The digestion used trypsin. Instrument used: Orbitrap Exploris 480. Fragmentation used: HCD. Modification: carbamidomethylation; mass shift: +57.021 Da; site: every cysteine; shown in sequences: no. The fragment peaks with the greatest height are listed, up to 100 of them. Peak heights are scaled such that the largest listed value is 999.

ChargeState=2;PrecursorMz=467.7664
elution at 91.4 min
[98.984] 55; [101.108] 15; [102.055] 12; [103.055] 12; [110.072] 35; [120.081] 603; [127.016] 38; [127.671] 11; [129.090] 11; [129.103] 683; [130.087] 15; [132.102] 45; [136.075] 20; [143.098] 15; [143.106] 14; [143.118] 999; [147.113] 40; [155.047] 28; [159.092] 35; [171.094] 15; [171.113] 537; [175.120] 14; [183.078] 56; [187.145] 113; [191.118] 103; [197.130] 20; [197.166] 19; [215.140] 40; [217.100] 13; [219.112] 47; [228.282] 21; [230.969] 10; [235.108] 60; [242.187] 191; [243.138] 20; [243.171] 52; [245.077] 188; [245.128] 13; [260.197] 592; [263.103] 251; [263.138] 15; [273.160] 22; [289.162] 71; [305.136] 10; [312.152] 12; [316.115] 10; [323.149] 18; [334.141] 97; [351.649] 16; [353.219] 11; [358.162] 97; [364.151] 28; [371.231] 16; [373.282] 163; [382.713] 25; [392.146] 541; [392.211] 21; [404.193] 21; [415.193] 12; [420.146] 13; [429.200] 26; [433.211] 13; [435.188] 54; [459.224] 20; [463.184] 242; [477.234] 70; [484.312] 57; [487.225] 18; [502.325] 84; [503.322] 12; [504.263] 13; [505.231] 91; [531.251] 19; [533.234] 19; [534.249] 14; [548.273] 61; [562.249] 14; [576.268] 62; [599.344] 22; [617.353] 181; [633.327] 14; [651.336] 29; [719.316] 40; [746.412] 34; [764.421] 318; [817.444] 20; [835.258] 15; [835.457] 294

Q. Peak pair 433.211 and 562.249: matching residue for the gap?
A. Taking the difference yields 129.038, in agreement with glutamate (E), residue mass 129.043.

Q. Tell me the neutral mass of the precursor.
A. A neutral mass of 933.518 Da follows from (m/z − 1.00728) × 2.

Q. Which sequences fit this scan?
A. VAFDEIKL - high

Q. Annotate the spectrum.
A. 101.108 is immonium K; 102.055 is immonium E; 120.081 is immonium F; 132.102 is y1; 143.118 is a2; 171.113 is b2; 191.118 is internal AF-CO; 219.112 is internal AF; 235.108 is internal FD-CO; 242.187 is y2-H2O; 243.171 is y2-NH3; 245.077 is internal DE; 260.197 is y2; 263.103 is internal FD; 334.141 is internal AFD; 353.219 is internal EIK-H2O; 358.162 is internal DEI; 371.231 is internal EIK; 373.282 is y3; 382.713 is y6(2+); 392.146 is internal FDE; 433.211 is b4; 463.184 is internal AFDE; 484.312 is y4-H2O; 502.325 is y4; 505.231 is internal FDEI; 562.249 is b5; 599.344 is y5-H2O; 617.353 is y5; 746.412 is y6-H2O; 764.421 is y6; 817.444 is y7-H2O; 835.457 is y7